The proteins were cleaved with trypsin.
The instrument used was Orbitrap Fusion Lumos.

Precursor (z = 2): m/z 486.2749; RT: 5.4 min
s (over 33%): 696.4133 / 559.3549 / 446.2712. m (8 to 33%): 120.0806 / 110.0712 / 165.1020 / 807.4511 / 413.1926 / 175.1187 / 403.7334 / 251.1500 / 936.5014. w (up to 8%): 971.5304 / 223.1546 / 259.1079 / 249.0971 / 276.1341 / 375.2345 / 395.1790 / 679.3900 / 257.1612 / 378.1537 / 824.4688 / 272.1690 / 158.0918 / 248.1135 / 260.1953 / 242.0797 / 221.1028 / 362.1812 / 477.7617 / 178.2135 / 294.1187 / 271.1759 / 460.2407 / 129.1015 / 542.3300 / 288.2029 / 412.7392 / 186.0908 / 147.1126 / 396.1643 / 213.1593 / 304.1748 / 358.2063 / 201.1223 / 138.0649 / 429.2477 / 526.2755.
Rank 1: FQHLASLR - 99%
Molecular formula: C44H70N14O11
Precursor mass error: +0.4 ppm
Backbone bonds with an ion: 7 of 7
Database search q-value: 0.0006
Measured neutral mass: 970.535 Da
Residues whose order the peaks leave open: none
Ion assignments: y6 696.4133, y5 559.3549, y4 446.2712, imm. F 120.0806, imm. H 110.0712, y7-NH3 807.4511, b3 413.1926, y1 175.1187, y7-H2O^2 403.7334, internal-HL 251.1500, internal-HL-CO 223.1546, b2-NH3 259.1079, b2 276.1341, y3 375.2345, b3-H2O 395.1790, y6-NH3 679.3900, y7 824.4688, y1-NH3 158.0918, precursor-NH3^2 477.7617, y2-NH3 271.1759, y5-NH3 542.3300, y2 288.2029, y7^2 412.7392, b3-NH3 396.1643, y3-NH3 358.2063, internal-SL 201.1223, y4-NH3 429.2477, b4 526.2755